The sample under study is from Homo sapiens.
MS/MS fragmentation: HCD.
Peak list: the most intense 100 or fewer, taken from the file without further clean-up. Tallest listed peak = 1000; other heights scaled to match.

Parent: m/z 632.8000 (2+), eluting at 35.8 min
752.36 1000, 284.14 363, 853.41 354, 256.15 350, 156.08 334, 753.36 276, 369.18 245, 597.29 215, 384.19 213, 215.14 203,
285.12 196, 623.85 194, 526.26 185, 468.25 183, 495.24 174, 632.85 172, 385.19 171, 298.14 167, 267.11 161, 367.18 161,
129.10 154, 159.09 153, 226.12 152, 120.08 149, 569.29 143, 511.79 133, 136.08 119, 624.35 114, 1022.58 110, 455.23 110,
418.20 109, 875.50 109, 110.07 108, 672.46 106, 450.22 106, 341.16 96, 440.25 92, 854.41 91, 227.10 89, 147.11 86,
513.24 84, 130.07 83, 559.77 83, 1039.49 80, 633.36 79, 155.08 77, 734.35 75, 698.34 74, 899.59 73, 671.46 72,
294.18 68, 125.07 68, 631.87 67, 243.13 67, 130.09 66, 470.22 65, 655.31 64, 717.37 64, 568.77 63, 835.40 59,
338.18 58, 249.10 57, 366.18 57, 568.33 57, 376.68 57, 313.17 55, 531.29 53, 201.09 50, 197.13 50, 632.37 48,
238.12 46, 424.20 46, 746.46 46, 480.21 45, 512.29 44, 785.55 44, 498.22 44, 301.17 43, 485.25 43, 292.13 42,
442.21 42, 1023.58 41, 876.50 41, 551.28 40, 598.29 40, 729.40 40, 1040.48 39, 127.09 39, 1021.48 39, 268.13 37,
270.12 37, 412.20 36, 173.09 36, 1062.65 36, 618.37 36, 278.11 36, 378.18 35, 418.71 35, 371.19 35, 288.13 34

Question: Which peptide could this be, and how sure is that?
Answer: AGPWTPEAAVEH [0.90]

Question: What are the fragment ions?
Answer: [(752.36, "y7"), (284.14, "internal-PW"), (853.41, "y8"), (256.15, "internal-PW-CO"), (156.08, "y1"), (753.36, "y7 M+1"), (369.18, "internal-PEAA"), (597.29, "y11++"), (285.12, "y2"), (526.26, "y5"), (468.25, "internal-PEAAV"), (495.24, "b5-H2O"), (385.19, "internal-PWT"), (298.14, "internal-PEA"), (267.11, "y2-H2O"), (367.18, "internal-PWT-H2O"), (159.09, "immonium W"), (226.12, "b3"), (455.23, "y4"), (418.20, "y8-H2O++"), (110.07, "immonium H"), (854.41, "y8 M+1"), (227.10, "internal-PE"), (513.24, "b5"), (559.77, "y10-H2O++"), (1039.49, "y9"), (155.08, "internal-GP"), (734.35, "y7-H2O"), (655.31, "y6"), (568.77, "y10++"), (835.40, "y8-H2O"), (366.18, "y3-H2O"), (376.68, "y7++"), (201.09, "internal-EA"), (485.25, "a5"), (442.21, "internal-GPWT"), (127.09, "internal-GP-CO"), (1021.48, "y9-H2O"), (270.12, "internal-WT-H2O"), (412.20, "b4"), (173.09, "internal-EA-CO"), (418.71, "y8-H2O++ M+1"), (371.19, "internal-EAAV"), (288.13, "internal-WT")]